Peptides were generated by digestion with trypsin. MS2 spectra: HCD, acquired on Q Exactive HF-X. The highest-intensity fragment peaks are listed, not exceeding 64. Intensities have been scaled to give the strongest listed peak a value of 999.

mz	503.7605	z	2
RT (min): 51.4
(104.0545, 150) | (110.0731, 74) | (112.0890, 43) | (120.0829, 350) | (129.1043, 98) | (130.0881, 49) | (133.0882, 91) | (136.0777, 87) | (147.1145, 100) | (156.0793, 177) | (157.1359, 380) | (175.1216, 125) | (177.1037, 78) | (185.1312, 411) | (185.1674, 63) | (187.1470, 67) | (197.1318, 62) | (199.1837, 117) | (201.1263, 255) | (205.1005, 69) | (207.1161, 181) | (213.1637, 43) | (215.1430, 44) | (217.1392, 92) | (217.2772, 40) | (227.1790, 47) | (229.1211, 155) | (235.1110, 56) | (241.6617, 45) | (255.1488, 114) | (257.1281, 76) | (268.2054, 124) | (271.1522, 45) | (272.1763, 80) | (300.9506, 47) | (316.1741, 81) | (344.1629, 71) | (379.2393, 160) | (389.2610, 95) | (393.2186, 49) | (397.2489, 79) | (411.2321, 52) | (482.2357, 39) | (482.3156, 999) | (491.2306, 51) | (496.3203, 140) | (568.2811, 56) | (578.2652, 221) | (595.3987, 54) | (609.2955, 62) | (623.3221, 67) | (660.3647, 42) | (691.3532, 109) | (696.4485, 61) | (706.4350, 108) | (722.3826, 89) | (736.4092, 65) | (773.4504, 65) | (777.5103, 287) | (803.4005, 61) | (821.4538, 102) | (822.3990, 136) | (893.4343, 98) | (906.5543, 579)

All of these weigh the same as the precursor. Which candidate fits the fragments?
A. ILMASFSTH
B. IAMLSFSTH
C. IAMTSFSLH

Best fit: B

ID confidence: confident
Interpreted peaks:
y1 +H: 156.0793
y2 +T: 257.1281
y3 +S: 344.1629
y4 +F: 491.2306
y5 +S: 578.2652
y6 +L: 691.3532
y7 +M: 822.3990
y8 +A: 893.4343
b2 +IA: 185.1312
b3 +M: 316.1741
a2: 157.1359
M immonium: 104.0545
H immonium: 110.0731
F immonium: 120.0829